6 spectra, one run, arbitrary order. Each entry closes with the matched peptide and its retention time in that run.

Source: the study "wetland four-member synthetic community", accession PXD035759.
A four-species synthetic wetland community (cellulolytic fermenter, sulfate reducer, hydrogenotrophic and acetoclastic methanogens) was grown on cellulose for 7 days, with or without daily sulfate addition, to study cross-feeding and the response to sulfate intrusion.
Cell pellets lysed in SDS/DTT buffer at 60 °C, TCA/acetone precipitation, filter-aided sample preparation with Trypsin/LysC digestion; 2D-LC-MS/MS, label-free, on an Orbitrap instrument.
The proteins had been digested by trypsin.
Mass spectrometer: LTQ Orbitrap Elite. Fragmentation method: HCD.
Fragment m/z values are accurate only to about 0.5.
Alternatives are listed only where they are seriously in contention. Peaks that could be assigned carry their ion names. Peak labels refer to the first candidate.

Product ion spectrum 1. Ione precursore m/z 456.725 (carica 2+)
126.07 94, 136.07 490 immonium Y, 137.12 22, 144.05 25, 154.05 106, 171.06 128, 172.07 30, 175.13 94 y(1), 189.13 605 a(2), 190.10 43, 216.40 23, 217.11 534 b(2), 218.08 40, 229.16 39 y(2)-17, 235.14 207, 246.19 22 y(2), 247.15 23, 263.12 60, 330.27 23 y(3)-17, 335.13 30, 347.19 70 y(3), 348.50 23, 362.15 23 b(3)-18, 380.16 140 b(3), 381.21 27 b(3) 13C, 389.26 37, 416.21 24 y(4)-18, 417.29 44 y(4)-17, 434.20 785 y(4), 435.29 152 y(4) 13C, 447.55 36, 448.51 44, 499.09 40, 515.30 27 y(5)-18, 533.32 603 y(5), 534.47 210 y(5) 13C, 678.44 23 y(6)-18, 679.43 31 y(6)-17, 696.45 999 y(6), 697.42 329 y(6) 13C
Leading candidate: SEYVSTAR
Posterior probability: 0.99
Alternatives: nothing close
Eluted at 10.7 min

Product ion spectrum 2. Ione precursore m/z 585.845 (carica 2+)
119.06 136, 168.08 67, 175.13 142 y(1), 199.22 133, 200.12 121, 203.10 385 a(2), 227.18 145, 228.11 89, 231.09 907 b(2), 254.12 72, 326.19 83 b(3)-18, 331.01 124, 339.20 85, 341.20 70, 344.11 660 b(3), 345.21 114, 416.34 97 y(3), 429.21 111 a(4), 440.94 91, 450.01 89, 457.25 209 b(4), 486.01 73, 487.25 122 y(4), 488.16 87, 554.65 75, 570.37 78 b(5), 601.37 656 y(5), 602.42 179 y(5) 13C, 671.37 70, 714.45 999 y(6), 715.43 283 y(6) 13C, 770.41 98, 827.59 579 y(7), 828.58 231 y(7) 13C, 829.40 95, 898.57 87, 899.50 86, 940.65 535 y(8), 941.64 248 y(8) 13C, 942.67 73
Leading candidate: TELLINALQR
Posterior probability: 0.99
Alternatives: nothing close
Eluted at 38.8 min

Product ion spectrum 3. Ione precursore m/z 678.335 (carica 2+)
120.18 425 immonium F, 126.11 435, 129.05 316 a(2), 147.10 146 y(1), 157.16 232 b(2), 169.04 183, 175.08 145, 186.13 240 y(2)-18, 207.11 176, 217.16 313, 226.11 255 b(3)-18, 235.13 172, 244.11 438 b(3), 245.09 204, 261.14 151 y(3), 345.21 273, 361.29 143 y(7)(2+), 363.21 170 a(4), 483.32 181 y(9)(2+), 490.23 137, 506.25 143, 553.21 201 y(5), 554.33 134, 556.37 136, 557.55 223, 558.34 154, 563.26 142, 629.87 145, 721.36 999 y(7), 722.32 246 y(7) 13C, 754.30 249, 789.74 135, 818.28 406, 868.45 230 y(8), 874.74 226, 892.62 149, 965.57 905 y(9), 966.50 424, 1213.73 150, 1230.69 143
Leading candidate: VGSFPFPAYEGGK
Posterior probability: 0.99
Alternatives: nothing close
Eluted at 42.2 min

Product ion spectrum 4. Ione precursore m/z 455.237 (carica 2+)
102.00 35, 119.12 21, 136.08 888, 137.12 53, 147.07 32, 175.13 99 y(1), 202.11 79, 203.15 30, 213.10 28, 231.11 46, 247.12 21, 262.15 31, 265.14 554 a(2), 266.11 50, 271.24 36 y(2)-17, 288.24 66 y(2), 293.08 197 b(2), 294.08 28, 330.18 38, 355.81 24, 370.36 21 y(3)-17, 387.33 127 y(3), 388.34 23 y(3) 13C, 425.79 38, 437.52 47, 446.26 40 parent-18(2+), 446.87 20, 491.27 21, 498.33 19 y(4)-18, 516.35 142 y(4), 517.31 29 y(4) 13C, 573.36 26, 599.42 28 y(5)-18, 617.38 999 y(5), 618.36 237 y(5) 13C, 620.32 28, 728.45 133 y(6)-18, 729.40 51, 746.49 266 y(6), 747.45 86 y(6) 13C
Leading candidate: YETEVIR
Posterior probability: 0.99
Alternatives: nothing close
Eluted at 15.7 min

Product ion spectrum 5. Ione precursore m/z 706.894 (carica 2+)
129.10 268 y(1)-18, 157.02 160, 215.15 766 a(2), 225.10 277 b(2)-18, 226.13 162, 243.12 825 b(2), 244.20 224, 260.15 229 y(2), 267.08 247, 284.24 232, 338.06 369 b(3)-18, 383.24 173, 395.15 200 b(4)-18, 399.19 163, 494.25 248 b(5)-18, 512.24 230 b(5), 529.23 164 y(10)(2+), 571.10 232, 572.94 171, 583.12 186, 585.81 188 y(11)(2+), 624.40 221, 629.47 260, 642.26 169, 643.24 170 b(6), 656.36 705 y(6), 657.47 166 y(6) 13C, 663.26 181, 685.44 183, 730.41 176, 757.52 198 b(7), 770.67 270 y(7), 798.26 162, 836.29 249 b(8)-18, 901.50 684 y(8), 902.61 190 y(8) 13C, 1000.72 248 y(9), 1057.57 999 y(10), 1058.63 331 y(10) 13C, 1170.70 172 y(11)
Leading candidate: ELIGVMNPADIIK
Posterior probability: 0.99
Alternatives: nothing close
Eluted at 49.8 min

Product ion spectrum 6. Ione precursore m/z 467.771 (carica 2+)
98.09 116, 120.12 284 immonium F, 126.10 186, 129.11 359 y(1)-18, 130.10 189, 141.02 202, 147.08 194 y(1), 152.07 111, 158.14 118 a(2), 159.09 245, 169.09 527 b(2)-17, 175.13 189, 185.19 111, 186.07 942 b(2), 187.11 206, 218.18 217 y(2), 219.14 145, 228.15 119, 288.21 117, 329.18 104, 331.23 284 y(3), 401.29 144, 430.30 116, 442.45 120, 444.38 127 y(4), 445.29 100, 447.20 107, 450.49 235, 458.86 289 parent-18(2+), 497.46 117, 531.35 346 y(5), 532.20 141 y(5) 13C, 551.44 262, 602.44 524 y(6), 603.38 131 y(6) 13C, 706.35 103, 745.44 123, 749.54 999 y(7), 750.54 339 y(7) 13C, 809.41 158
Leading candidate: GQFASILAK
Posterior probability: 0.99
Alternatives: nothing close
Eluted at 28.1 min